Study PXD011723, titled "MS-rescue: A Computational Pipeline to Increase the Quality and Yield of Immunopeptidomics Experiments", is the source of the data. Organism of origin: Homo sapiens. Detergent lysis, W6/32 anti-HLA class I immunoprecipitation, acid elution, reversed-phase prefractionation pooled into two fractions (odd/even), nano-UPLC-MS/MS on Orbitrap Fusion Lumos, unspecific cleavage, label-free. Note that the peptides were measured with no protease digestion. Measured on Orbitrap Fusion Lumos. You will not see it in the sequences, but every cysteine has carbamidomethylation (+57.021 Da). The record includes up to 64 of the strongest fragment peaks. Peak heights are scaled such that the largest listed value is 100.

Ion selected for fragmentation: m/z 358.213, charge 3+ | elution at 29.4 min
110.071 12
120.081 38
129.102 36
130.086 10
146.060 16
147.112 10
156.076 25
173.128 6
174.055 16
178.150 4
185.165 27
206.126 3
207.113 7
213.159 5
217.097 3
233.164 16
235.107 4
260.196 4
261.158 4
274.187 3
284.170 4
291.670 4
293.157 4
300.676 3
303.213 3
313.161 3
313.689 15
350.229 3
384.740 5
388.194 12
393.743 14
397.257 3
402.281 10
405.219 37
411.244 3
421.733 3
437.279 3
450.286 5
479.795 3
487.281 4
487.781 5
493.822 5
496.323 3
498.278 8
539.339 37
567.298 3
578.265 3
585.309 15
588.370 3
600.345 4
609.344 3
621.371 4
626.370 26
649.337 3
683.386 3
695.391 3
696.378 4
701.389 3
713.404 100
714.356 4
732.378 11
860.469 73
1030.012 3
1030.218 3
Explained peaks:
147.112	y1
303.213	y2
402.281	y3
539.339	y4
626.370	y5
313.689	y5²⁺
713.404	y6
860.469	y7
487.281	y8²⁺
213.159	b2
129.102	y1-H2O
130.086	y1-NH3
609.344	y5-NH3
695.391	y6-H2O
696.378	y6-NH3
421.733	y7-H2O²⁺
185.165	a2
207.113	internal-FS-CO
217.097	internal-FS-H2O
233.164	internal-LF-CO
235.107	internal-FS
261.158	internal-LF
110.071	Imm-H
120.081	Imm-F
Likeliest peptide: VLFSSHVRK
Posterior probability: 99%
Formula: C49H81N15O12
Cleavages seen: 8 of 8
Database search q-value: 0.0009
Protein match: Unconventional myosin-Ig (MYO1G, B0I1T2)
Protein positions: 869-877
Order not fixed by the main ion series: none